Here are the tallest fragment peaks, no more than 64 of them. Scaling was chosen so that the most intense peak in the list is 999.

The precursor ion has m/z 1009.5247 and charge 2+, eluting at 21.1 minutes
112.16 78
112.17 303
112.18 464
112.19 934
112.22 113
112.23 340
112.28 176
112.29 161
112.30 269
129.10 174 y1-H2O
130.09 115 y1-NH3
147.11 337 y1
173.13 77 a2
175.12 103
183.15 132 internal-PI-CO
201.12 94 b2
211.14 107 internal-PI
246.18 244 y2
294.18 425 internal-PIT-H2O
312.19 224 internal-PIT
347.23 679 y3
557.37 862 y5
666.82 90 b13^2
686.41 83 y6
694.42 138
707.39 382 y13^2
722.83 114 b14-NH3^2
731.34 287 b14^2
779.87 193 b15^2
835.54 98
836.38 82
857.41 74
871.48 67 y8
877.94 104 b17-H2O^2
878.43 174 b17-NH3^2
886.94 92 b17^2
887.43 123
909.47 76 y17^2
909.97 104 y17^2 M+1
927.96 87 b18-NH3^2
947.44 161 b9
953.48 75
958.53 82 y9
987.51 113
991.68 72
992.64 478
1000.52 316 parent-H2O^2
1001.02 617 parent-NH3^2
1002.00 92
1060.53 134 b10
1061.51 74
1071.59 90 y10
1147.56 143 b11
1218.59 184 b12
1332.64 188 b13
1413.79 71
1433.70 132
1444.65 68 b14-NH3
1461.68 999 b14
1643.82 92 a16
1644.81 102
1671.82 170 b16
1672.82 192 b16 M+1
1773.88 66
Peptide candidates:
1) ISSTTDARDLSANEPITVK (confidence 99%)
Mods: none
Calculated monoisotopic mass: 2017.0328 Da
Mass error: +1.0 ppm
Matched intensity: 65%
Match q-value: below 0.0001
Precursor neutral mass: 2017.035 Da
Stretches of unproven order: I1-S2, S3-D6, A7-D9

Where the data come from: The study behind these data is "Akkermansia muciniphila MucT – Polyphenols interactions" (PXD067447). Derived from Akkermansia muciniphila ATCC BAA-835. Sample details: strain: MucT (ATCC BAA-835); material: cells; medium: basal medium; treatment: vehicle control; time: 21 h. The peptides come from proteins digested with trypsin. Measured on Orbitrap Exploris 480 (HCD).